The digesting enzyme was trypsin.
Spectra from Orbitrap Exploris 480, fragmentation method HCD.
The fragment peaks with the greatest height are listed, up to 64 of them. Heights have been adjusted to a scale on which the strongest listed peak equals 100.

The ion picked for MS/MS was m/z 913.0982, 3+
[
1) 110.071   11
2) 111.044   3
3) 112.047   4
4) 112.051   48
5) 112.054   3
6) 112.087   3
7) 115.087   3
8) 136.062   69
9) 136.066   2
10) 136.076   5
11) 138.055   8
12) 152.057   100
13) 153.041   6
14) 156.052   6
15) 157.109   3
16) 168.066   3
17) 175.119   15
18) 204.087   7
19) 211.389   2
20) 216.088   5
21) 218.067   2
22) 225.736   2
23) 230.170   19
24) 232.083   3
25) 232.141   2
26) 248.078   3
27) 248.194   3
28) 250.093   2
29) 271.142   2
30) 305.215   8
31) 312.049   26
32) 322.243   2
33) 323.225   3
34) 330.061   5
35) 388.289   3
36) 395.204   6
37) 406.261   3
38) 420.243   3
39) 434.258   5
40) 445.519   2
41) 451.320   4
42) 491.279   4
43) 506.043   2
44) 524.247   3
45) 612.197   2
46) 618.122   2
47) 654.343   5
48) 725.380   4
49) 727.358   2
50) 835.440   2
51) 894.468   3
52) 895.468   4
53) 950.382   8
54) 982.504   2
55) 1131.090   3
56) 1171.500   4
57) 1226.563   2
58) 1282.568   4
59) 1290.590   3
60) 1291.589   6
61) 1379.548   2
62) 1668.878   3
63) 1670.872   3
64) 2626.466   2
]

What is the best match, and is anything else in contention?
(+304.21)-EGYAWAEDK(+304.21)EHC(+57.02)EEYGR
Certainty: 0.99
Competing matches: -

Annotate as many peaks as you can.
- 110.071: imm(H)
- 112.087: imm(R-NH3)
- 136.076: imm(Y)
- 157.109: y1-H2O
- 175.119: y1
- 232.141: y2
- 305.215: cleaved tag
- 395.204: y3
- 406.261: a1
- 434.258: b1
- 491.279: b2
- 524.247: y4
- 654.343: b3
- 725.380: b4
- 894.468: b10(2+)
- 950.382: y7
- 982.504: b6
- 1226.563: b8

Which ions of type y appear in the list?
y1, y2, y3, y4 and y7.

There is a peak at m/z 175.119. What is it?
m/z 175.119: y1, the last residue (R), charge 1+.